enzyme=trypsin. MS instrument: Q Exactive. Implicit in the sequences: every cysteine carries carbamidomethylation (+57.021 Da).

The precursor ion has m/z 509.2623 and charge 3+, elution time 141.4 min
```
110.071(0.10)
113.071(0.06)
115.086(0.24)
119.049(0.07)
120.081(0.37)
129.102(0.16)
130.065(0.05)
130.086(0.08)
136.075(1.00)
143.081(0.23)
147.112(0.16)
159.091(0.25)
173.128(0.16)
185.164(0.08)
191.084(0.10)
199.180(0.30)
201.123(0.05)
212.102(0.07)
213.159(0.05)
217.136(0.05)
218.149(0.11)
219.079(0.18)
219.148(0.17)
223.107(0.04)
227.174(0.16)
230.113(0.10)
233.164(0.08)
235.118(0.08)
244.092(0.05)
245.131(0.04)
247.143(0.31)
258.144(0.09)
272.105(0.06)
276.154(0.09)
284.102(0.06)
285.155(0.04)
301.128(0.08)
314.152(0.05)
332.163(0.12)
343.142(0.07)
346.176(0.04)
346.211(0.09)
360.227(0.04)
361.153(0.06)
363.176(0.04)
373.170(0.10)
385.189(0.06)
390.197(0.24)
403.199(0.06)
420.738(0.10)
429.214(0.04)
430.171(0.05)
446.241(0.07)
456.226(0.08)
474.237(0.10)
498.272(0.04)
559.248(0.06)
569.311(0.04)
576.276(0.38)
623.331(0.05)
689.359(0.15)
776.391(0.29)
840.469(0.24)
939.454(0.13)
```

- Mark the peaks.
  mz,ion
147.112,y1 +K
276.154,y2 +E
390.197,y3 +N
576.276,y4 +W
689.359,y5 +L
776.391,y6 +S
939.454,y7 +Y
143.081,b2 +AA
230.113,b3 +S
361.153,b4 +M
474.237,b5 +L
129.102,y1-H2O
130.086,y1-NH3
258.144,y2-H2O
373.170,y3-NH3
559.248,y4-NH3
212.102,b3-H2O
343.142,b4-H2O
456.226,b5-H2O
569.311,b6-H2O
115.086,a2
446.241,a5
173.128,SL-CO internal
191.084,SM-CO internal
199.180,LL-CO internal
201.123,SL internal
217.136,ML-CO internal
219.079,SM internal
227.174,LL internal
244.092,NE internal
245.131,ML internal
301.128,WN internal
314.152,SML-H2O internal
332.163,SML internal
403.199,ASML internal
430.171,WNE internal
136.075,imm. Y
159.091,imm. W

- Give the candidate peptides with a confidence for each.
  - AASMLLYSLWNEK [0.99]